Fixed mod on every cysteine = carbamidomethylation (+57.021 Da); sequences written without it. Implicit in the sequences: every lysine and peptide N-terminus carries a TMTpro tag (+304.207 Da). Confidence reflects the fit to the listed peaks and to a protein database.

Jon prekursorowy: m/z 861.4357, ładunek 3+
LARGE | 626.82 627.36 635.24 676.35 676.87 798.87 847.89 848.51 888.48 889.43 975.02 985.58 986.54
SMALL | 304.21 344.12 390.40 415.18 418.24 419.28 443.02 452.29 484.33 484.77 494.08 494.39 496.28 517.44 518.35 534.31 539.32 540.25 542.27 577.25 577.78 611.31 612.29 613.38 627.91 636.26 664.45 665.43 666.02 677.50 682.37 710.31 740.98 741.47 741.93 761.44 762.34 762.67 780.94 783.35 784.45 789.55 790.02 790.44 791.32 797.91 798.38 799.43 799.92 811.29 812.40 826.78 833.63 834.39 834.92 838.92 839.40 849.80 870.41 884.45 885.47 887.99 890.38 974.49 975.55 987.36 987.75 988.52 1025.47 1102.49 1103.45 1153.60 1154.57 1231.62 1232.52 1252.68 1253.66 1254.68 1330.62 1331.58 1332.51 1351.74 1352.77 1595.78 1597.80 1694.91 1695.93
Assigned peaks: 534.31 -> y4 | 635.24 -> y5 +T | 791.32 -> y7 +GV | 888.48 -> y8 +P | 1102.49 -> y10 +DV | 1231.62 -> y11 +E | 1330.62 -> y12 +V | 666.02 -> y12 2+ | 1597.80 -> y15 +PAV | 452.29 -> b1 +F | 539.32 -> b2 +S | 783.35 -> b4 +PF | 884.45 -> b5 +T | 985.58 -> b6 +T | 1153.60 -> b8 +PA | 1252.68 -> b9 +V | 626.82 -> b9 2+ | 1351.74 -> b10 +V | 676.87 -> b10 2+ | 740.98 -> b11 2+ +E | 1595.78 -> b12 +D | 798.87 -> b12 2+ | 1694.91 -> b13 +V | 847.89 -> b13 2+ | 975.02 -> b16 2+ +PGV | 870.41 -> y8-H2O | 789.55 -> b12-H2O 2+ | 784.45 -> b4 13C | 885.47 -> b5 13C | 889.43 -> y8 13C | 986.54 -> b6 13C | 1103.45 -> y10 13C | 1331.58 -> y12 13C | 1695.93 -> b13 13C
ID: FSPFTTPAVVEDVPGVTDDER (secure, 99%)
Mods: only the fixed ones
Molecular formula: C109[13C]7H177N25[15N]2O39
Precursor mass error: -0.8 ppm
Bonds covered: 14 of 20
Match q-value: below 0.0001
Precursor neutral mass: 2581.285 Da
Residues whose order the peaks leave open: P3-F4, P7-A8, G15-V16, D18-R21

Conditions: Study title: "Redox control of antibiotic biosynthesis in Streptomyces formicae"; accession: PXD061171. The sample derives from Streptomyces formicae. Experimental condition: material: whole-cell biomass; medium: SFM agar; time: 5 days growth. Protein cleavage by trypsin. Acquired on Orbitrap Eclipse with CID. Low-resolution MS/MS; allow 0.5 m/z on fragment masses.